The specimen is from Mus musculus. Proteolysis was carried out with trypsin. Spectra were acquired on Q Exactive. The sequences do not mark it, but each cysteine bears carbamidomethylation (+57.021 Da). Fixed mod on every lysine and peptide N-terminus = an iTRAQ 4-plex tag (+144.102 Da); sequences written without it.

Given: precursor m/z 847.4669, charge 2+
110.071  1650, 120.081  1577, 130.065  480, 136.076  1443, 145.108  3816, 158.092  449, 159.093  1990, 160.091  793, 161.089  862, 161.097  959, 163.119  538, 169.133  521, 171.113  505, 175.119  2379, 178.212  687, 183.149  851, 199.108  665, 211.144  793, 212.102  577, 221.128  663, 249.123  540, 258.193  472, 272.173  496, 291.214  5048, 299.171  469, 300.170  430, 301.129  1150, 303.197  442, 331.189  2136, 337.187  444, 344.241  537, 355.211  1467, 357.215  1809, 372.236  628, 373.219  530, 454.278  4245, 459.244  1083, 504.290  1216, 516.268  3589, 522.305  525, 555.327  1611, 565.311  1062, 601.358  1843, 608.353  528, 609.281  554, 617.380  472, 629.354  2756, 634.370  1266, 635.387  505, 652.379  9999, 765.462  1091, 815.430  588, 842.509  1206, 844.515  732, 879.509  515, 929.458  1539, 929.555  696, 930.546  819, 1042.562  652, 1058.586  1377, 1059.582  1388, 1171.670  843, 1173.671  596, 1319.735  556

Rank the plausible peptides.
WQGLWNIPTYK (prob. 99%)

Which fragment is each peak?
136.076 imm. Y
145.108 cleaved tag
159.093 imm. W
171.113 int. GL
183.149 int. IP-CO
199.108 int. PT
211.144 int. IP
272.173 int. LW-CO
291.214 y(1)
299.171 int. QGL
300.170 int. LW
301.129 int. WN
303.197 a(1)
331.189 b(1)
454.278 y(2)
459.244 b(2)
516.268 b(3)
555.327 y(3)
601.358 a(4)
629.354 b(4)
634.370 y(4)-H2O
652.379 y(4)
765.462 y(5)
815.430 b(5)
879.509 y(6)
1042.562 b(7)

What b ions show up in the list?
b1, b2, b3, b4, b5 and b7.